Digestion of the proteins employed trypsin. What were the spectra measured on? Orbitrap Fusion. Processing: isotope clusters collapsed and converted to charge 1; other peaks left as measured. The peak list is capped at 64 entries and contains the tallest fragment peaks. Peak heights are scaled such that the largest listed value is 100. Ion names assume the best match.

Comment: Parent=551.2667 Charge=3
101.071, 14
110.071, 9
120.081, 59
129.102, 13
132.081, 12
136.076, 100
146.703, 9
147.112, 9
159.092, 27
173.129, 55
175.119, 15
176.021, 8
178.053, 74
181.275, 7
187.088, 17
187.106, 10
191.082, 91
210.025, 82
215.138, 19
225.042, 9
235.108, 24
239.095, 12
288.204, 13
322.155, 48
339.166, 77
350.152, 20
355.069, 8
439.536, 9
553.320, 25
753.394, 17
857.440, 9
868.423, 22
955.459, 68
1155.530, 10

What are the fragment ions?
mz,ion
101.071,imm Q
110.071,imm H
120.081,imm F
136.076,imm Y
159.092,imm W
175.119,y1
235.108,internal FS
288.204,y2
322.155,a2
350.152,b2
553.320,y4
753.394,y6
868.423,y7
955.459,y8

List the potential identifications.
1. YWFSISDAEQHLR: 99%

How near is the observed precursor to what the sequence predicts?
Taking 551.2670 as the calculated m/z, the error equals -0.5 ppm.

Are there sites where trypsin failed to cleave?
None.

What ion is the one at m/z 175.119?
m/z 175.119 is y1: the last residue (R), charge 1+.